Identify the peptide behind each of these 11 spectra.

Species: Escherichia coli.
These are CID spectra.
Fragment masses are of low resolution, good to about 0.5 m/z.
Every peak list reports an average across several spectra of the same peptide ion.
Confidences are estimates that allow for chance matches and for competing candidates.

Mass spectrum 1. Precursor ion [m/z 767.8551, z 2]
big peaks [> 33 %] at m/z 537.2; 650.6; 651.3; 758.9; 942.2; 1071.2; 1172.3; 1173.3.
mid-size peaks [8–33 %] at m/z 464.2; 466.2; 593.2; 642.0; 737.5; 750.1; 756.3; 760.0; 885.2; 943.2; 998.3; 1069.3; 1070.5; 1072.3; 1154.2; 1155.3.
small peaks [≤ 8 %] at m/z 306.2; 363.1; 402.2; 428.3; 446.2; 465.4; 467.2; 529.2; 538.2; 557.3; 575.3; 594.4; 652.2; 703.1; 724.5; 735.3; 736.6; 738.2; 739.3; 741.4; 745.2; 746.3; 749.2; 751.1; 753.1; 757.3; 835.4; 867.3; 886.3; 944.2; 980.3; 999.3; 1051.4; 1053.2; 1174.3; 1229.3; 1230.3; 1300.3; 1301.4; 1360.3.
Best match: SFKTEYELAC(cam)MR
Reliability: 99%
Could also be: none
Formula: C66H103N17O21S2; Source protein: Xaa-Pro dipeptidase (pepQ, P21165); Protein's organism: Escherichia coli
Explained peaks:
y2 306.2
b3 363.1
b4-H2O 446.2
b4 464.2
b4 isotope 465.4
y3 466.2
y3 isotope 467.2
y4 537.2
y4 isotope 538.2
b5-H2O 575.3
b5 593.2
y10(2+) 650.6
b6-H2O 738.2
b6 756.3
b6 isotope 757.3
prec-H2O(2+) 758.9
b7-H2O 867.3
b7 885.2
b7 isotope 886.3
y7 942.2
y7 isotope 943.2
b8-H2O 980.3
b8 998.3
b8 isotope 999.3
b9-H2O 1051.4
y8-H2O 1053.2
b9 1069.3
b9 isotope 1070.5
y8 1071.2
y8 isotope 1072.3
y9 1172.3
y9 isotope 1173.3
b10 1229.3
b10 isotope 1230.3
b11 1360.3

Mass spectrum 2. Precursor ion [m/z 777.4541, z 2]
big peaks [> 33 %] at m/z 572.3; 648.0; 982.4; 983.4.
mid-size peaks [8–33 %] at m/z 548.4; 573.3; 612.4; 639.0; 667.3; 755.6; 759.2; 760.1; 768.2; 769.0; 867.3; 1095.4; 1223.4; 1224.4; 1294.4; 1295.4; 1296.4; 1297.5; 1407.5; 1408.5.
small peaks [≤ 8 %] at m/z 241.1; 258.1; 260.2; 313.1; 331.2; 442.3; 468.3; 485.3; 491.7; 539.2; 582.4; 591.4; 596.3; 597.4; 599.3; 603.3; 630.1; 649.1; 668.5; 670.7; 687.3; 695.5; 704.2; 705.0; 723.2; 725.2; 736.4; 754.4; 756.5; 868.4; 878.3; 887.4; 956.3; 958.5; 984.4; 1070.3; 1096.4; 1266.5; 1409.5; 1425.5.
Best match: TRPIQASLDLQALK
Reliability: 99%
Could also be: none
Formula: C68H120N20O21; Source protein: Alanine racemase, catabolic (dadX, P29012); Protein's organism: Escherichia coli
Explained peaks:
b2-NH3 241.1
b2 258.1
y2 260.2
y3-H2O 313.1
y3 331.2
b10(2+) 548.4
y5 572.3
y5 isotope 573.3
b5 596.3
b5 isotope 597.4
b11(2+) 612.4
b12(2+) 648.0
b6 667.3
y6 687.3
b7-H2O 736.4
b7 754.4
prec-H2O(2+) 768.2
b8 867.3
b8 isotope 868.4
y8 887.4
y9 958.5
b9 982.4
b9 isotope 983.4
b10 1095.4
b10 isotope 1096.4
b11 1223.4
b11 isotope 1224.4
a12 1266.5
b12 1294.4
b12 isotope 1295.4
y12 1296.4
y12 isotope 1297.5
b13 1407.5
b13 isotope 1408.5

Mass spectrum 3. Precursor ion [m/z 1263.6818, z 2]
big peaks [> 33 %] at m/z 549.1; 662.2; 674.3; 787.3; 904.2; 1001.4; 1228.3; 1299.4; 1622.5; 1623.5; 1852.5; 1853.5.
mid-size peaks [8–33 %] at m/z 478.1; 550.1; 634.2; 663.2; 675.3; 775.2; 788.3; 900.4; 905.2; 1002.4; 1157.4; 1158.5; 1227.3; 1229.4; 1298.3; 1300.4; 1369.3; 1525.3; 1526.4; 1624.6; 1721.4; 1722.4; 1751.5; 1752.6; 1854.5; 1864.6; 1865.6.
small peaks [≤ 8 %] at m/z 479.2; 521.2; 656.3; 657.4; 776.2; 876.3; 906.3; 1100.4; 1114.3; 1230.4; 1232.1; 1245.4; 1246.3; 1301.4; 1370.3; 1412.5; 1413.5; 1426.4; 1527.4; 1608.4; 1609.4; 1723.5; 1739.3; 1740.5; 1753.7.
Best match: Q(pyro)HNDAILEPLIAAGVTLLPNTSGAK
Reliability: 99%
Could also be: none
Formula: C112H184N30O36; Source protein: Thiazole synthase (thiG, P30139); Protein's organism: Escherichia coli
Explained peaks:
b4 478.1
b4 isotope 479.2
a5 521.2
b5 549.1
b5 isotope 550.1
a6 634.2
y7-H2O 656.3
b6 662.2
b6 isotope 663.2
y7 674.3
y7 isotope 675.3
b7 775.2
b7 isotope 776.2
y8 787.3
y8 isotope 788.3
y9 900.4
b8 904.2
b8 isotope 905.2
y10 or b9 1001.4
y11 1100.4
b10 1114.3
y12 1157.4
y12 isotope 1158.5
b11 1227.3
y13 1228.3
y13 isotope 1229.4
b12 1298.3
y14 1299.4
y14 isotope 1300.4
b13 1369.3
b13 isotope 1370.3
y15 1412.5
y15 isotope 1413.5
b14 1426.4
y17 1622.5
y17 isotope 1623.5

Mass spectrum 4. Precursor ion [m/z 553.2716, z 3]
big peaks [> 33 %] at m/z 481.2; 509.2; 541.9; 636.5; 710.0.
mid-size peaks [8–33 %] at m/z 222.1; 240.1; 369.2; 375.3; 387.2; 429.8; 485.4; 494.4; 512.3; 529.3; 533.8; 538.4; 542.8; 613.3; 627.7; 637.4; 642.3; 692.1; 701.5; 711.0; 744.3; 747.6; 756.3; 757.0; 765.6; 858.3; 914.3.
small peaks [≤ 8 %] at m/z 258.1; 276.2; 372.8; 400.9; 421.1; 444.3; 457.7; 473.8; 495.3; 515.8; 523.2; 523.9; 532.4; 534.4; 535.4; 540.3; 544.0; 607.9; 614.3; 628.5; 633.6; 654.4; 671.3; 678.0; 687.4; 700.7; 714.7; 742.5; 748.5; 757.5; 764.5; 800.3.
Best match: Q(pyro)KFGINENMTHVEK
Reliability: 99%
Could also be: none
Formula: C72H112N20O23S; Source protein: Universal stress protein E (uspE, P0AAC0); Protein's organism: Escherichia coli
Explained peaks:
b2-H2O 222.1
b2 240.1
y2-H2O 258.1
y2 276.2
b3-H2O 369.2
y3 375.3
b3 387.2
b7(2+) 400.9
y7(2+) 429.8
b4 444.3
b8(2+) 457.7
y8-H2O(2+) 485.4
y8(2+) 494.4
y4 512.3
b9(2+) 523.2
a5 529.3
b5-NH3 540.3
y10(2+) 607.9
y5 613.3
y5 isotope 614.3
y11(2+) 636.5
b11(2+) 642.3
b6 671.3
b12(2+) 692.1
y12(2+) 710.0
y6 744.3
b13(2+) 756.3
b7 800.3
y7 858.3
b8 914.3

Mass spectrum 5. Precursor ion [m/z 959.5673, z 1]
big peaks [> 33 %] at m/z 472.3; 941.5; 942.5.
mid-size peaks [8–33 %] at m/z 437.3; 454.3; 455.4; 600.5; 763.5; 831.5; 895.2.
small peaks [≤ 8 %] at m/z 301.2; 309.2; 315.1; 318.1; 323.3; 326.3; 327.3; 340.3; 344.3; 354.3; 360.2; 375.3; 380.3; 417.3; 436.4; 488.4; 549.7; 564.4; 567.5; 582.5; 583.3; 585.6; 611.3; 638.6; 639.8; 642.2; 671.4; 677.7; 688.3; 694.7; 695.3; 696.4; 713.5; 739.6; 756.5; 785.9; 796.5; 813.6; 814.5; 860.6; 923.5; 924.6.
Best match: VFIKPGNGK
Reliability: 99%
Could also be: none
Formula: C45H74N12O11; Source protein: Small ribosomal subunit protein uS9 (rpsI, P0A7X3); Protein's organism: Escherichia coli
Explained peaks:
y5-H2O 454.3
y5-H2O isotope 455.4
y5 472.3
y6 600.5
prec-H2O 941.5

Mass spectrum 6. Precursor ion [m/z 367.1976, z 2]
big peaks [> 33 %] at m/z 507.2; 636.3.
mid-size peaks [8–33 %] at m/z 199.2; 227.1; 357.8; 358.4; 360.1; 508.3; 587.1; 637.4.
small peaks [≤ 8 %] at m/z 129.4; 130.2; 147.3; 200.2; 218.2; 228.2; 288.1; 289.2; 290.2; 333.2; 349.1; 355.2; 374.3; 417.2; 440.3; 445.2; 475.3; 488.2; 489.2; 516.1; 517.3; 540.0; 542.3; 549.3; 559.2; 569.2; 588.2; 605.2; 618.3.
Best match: PEFAAAK
Reliability: 99%
Could also be: none
Formula: C34H52N8O10; Source protein: Isocitrate lyase (aceA, P0A9G6); Protein's organism: Escherichia coli
Explained peaks:
a2 199.2
y2 218.2
b2 227.1
y3 289.2
prec-H2O(2+) 358.4
y4 360.1
b4 445.2
a5 488.2
y5 507.2
y5 isotope 508.3
b5 516.1
b6-H2O 569.2
b6 587.1
b6 isotope 588.2
y6-H2O 618.3
y6 636.3
y6 isotope 637.4

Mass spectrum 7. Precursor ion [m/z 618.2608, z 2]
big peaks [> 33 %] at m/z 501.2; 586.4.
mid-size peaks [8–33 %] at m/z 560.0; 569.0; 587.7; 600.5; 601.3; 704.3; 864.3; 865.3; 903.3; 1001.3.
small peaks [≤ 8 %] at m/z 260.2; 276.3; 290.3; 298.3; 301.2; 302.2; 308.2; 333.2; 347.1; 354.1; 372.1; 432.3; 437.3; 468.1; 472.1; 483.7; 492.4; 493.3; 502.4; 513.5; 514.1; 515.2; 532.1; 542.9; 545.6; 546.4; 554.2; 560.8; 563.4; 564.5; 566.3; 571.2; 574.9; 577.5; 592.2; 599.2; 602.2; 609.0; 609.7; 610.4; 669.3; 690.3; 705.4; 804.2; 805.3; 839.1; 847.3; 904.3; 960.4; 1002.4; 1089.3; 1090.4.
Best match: SM(ox)HC(cam)SANVGEK
Reliability: 99%
Could also be: none
Formula: C47H78N16O19S2; Source protein: Phosphoenolpyruvate carboxykinase (ATP) (pckA, P22259); Protein's organism: Escherichia coli
Explained peaks:
y3 333.2
b3-H2O 354.1
y4 432.3
y9(2+) 501.2
b4-H2O 514.1
b4 532.1
y10(2+) 574.9
y6-H2O 599.2
b6 690.3
y7 704.3
y7 isotope 705.4
b7 804.2
b7 isotope 805.3
y8 864.3
y8 isotope 865.3
b8 903.3
b8 isotope 904.3
y9 1001.3
y9 isotope 1002.4
b10 1089.3
b10 isotope 1090.4

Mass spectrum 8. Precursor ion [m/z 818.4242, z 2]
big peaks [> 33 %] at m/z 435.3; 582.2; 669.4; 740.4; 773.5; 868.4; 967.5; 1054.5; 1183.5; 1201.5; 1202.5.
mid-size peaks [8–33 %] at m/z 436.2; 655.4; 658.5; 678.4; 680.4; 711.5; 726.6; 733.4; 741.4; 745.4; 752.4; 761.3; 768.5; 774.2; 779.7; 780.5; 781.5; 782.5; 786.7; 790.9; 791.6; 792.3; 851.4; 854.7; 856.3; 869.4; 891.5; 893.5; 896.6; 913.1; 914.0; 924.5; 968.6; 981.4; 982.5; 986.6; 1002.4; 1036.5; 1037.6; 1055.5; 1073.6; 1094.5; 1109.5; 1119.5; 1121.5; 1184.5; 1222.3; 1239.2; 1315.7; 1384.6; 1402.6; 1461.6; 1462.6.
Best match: VLEEALLQASM(ox)PYR
Reliability: 99%
Could also be: none
Formula: C72H118N18O23S; Source protein: DNA helicase II (uvrD, P03018); Protein's organism: Escherichia coli
Explained peaks:
y3 435.3
y3 isotope 436.2
y4 582.2
b6 655.4
y5 669.4
y6 740.4
y6 isotope 741.4
b7 768.5
y7-NH3 851.4
y7 868.4
y7 isotope 869.4
b8 896.6
b9 967.5
b9 isotope 968.6
y8 981.4
y8 isotope 982.5
b10-H2O 1036.5
b10 1054.5
b10 isotope 1055.5
y9 1094.5
b11 1201.5
b11 isotope 1202.5
b13 1461.6
b13 isotope 1462.6

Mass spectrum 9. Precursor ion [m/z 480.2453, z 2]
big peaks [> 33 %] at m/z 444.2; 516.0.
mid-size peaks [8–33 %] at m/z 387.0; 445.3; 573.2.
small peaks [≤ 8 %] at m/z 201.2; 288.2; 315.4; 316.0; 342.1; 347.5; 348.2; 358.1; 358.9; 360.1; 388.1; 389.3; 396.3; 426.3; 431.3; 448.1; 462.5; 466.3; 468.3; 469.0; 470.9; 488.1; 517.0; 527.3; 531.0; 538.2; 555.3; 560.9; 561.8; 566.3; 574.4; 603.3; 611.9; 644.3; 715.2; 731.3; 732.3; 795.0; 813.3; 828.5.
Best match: Q(pyro)GFAEPSLK
Reliability: 99%
Could also be: none
Formula: C44H66N10O14; Source protein: Glutamine--tRNA ligase (glnS, P00962); Protein's organism: Escherichia coli
Explained peaks:
b3 316.0
b4 387.0
b4 isotope 388.1
y7(2+) 396.3
y4 444.2
y4 isotope 445.3
a5 488.1
b5 516.0
b5 isotope 517.0
y5-H2O 555.3
y5 573.2
y6 644.3

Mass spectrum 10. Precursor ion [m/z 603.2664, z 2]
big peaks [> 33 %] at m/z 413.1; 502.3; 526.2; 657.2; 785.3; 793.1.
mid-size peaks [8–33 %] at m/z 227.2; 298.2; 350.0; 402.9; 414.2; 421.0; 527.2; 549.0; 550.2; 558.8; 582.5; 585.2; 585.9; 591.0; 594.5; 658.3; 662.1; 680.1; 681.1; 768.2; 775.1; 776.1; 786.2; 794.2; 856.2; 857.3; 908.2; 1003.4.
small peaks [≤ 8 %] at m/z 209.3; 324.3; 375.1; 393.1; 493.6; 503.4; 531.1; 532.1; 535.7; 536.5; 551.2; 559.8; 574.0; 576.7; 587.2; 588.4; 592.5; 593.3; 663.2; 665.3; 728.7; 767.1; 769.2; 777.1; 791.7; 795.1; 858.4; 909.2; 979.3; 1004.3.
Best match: SDFAQMLDAHA
Reliability: 99%
Could also be: none
Formula: C51H76N14O18S; Source protein: Peptidoglycan-associated lipoprotein (pal, P0A912); Protein's organism: Escherichia coli
Explained peaks:
y2 227.2
y3 298.2
b3 350.0
b4-H2O 402.9
y4 413.1
y4 isotope 414.2
b4 421.0
y9(2+) 502.3
y5 526.2
y5 isotope 527.2
b5-H2O 531.1
b5 549.0
b10(2+) 558.8
y6 657.2
y6 isotope 658.3
b6-H2O 662.1
b6 680.1
b6 isotope 681.1
y7-H2O 767.1
y7-NH3 768.2
y7-NH3 isotope 769.2
b7-H2O 775.1
y7 785.3
y7 isotope 786.2
b7 793.1
b7 isotope 794.2
y8 856.2
y8 isotope 857.3
b8 908.2
b8 isotope 909.2
b9 979.3
y9 1003.4
y9 isotope 1004.3

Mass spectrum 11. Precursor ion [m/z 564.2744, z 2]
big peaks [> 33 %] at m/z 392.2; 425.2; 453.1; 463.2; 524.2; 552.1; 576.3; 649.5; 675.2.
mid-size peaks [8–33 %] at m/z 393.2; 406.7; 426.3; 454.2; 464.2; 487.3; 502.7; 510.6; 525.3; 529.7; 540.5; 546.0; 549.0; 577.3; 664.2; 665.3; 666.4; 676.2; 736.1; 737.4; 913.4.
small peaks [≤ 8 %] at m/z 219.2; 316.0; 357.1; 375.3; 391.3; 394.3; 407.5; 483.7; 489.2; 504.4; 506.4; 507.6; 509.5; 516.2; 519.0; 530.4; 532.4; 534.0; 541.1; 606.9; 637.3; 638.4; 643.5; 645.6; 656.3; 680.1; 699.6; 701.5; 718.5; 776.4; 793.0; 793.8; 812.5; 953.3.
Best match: Q(pyro)GFHVLAGC(cam)R
Reliability: 99%
Could also be: none
Formula: C49H74N16O13S; Source protein: Uncharacterized oxidoreductase YbbO (ybbO, P0AFP4); Protein's organism: Escherichia coli
Explained peaks:
b3 316.0
y3 392.2
y3 isotope 393.2
y7(2+) 406.7
a4 425.2
b4 453.1
b4 isotope 454.2
y4 463.2
y4 isotope 464.2
b5 552.1
y5 576.3
y5 isotope 577.3
a6 637.3
b6 665.3
b6 isotope 666.4
y6 675.2
y6 isotope 676.2
b7 736.1
b8-NH3 776.4
y7 812.5
b9 953.3